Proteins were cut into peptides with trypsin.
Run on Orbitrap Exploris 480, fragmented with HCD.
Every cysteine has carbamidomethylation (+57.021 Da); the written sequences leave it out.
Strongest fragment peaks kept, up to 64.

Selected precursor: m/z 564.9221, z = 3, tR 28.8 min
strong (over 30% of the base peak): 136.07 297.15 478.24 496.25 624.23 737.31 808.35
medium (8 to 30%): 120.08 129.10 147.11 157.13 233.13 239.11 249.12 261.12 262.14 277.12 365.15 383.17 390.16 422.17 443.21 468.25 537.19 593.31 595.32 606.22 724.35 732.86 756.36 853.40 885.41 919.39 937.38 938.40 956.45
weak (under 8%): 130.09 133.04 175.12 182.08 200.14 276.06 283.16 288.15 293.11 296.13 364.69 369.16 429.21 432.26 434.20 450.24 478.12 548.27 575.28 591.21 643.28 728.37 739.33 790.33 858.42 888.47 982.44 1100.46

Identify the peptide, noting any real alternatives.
{"THGSIPYEALSDCDK": "near certain"}

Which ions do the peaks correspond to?
624.23 y5; 496.25 b5; 808.35 y7; 737.31 y6; 478.24 b5-18; 136.07 immonium Y; 297.15 b6^2; 756.36 b7; 422.17 y3; 537.19 y4; 956.45 b9; 937.38 y8; 390.16 PYE internal; 885.41 b8; 129.10 y1-18; 239.11 b2; 233.13 PY-28 internal; 443.21 b8^2; 593.31 b6; 383.17 b4; 919.39 y8-18; 262.14 y2; 147.11 y1; 261.12 PY internal; 365.15 b4-18; 606.22 y5-18; 1100.46 y9; 293.11 YE internal; 133.04 immonium C(cam); 276.06 DC internal; 296.13 b3; 728.37 a7; 130.09 y1-17; 575.28 b6-18; 434.20 b8-18^2; 369.16 y6^2; 790.33 y7-18; 288.15 b6-18^2

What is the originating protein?
HTH OST-type domain-containing protein (lotr-1, A5Z2T6), residues 444 to 458.

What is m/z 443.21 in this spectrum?
The peak at m/z 443.21 belongs to b8^2, i.e. the first 8 residues (THGSIPYE), charge 2+.

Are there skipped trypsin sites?
There are none.